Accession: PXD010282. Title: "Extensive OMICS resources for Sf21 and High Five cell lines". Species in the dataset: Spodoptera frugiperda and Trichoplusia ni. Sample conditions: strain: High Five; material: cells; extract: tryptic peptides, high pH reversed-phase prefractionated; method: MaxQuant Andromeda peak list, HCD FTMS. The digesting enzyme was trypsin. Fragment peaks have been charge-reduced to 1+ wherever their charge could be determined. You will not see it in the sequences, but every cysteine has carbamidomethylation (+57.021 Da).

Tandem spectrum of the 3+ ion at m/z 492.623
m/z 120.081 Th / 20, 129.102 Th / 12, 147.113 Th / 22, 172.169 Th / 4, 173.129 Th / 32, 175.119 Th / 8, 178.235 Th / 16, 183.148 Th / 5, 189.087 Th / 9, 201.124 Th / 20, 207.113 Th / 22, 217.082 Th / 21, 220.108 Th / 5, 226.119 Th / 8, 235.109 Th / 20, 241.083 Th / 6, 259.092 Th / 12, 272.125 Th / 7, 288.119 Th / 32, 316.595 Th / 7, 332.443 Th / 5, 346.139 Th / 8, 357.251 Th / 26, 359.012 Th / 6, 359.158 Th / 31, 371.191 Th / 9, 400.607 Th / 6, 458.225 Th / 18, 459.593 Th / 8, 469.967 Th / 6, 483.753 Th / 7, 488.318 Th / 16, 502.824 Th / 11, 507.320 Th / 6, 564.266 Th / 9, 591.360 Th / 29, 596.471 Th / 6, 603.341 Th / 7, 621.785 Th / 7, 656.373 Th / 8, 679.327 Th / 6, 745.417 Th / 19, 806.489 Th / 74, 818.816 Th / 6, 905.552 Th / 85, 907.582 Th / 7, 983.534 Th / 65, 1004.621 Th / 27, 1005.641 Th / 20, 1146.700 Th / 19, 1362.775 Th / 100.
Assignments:
147.113	y1+
357.251	y3+
591.360	y5+
806.489	y7+
905.552	y8+
1004.621	y9+
502.824	y9++
1146.700	y11+
1362.775	y13+
201.124	b2+
129.102	y1-H2O+
656.373	b13-H2O++
173.129	a2+
189.087	int. SE-CO
217.082	int. SE
272.125	int. EAA
288.119	int. SEA
359.158	int. SEAA
371.191	int. EAAV
Candidates: {"ISEAAVVSKPHPIK": "confident, 99%"}
Modified residues: none
Formula: C67H114N18O19
Monoisotopic mass: 1474.8508 Da
Bond coverage: 9 of 13
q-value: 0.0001
Source protein: Acetyl-coenzyme A synthetase (LOC113494016, A0A7E5VHY8)
Location: 562-575
Order not fixed by the main ion series: S8-K9, P10-H11, P12-I13